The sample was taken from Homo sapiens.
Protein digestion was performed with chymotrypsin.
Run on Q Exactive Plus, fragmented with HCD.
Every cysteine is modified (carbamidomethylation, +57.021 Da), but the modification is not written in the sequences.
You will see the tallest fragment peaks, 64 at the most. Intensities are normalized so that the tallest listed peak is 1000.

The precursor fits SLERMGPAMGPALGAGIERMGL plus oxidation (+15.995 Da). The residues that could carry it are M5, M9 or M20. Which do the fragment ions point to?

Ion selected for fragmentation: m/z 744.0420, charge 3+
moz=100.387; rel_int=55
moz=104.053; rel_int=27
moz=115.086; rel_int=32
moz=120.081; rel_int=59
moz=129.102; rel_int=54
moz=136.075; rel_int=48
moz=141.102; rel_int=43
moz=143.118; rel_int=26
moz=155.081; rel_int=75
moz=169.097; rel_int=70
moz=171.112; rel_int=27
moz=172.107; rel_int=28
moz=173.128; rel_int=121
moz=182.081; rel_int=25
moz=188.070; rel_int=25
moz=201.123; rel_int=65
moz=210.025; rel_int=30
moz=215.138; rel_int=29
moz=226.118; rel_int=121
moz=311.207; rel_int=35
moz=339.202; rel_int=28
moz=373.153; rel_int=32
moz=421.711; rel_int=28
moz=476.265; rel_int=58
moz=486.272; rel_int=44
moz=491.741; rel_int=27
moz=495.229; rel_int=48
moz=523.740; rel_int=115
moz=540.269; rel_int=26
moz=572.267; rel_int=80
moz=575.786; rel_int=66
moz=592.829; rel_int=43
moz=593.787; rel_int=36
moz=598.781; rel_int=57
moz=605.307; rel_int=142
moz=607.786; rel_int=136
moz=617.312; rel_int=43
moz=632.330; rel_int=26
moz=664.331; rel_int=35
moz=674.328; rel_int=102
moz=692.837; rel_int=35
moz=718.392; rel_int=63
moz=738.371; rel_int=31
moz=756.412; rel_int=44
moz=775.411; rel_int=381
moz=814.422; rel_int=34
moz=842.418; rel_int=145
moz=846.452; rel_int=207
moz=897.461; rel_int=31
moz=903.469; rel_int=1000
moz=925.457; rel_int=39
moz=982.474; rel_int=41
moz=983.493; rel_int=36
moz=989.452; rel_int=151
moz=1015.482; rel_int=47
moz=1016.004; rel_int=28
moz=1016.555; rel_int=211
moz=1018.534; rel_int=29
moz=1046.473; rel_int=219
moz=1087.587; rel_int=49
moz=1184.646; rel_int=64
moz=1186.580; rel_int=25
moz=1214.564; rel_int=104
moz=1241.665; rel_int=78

The peptide is SLERMGPAM[+15.9949]GPALGAGIERMGL, with the modification on M9. M9 fits b5 at 617.312, b6 at 674.328 and b8 at 842.418; the alternative, M5, fails to. On the basis of y7 at 775.411, y9 at 903.469 and b10 at 1046.473, the site that fits is M9, not M20.

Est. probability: 0.99
Identified fragments: 903.469 [y9] | 775.411 [y7] | 1046.473 [b10] | 1016.555 [y10] | 846.452 [y8] | 989.452 [b9] | 842.418 [b8] | 605.307 [y5] | 607.786 [b12(2+)] | 173.128 [a2] | 226.118 [int GPA] | 523.740 [b10(2+)] | 1214.564 [b12] | 674.328 [b6] | 572.267 [b11(2+)] | 1241.665 [y13] | 155.081 [int GP] | 169.097 [int PA] | 201.123 [b2] | 1184.646 [y12] | 718.392 [y6] | 476.265 [y4] | 598.781 [b12-H2O(2+)] | 1087.587 [y11] | 495.229 [b9(2+)] | 141.102 [int PA-CO] | 592.829 [y12(2+)] | 617.312 [b5] | 982.474 [b10-CH4SO] | 925.457 [b9-CH4SO] | 664.331 [b13(2+)] | 692.837 [b14(2+)] | 814.422 [a8] | 373.153 [int GPAM[+15.9949]] | 738.371 [p-NH3(3+)] | 421.711 [b8(2+)] | 339.202 [int GPAL] | 171.112 [y2-H2O] | 104.053 [immonium M]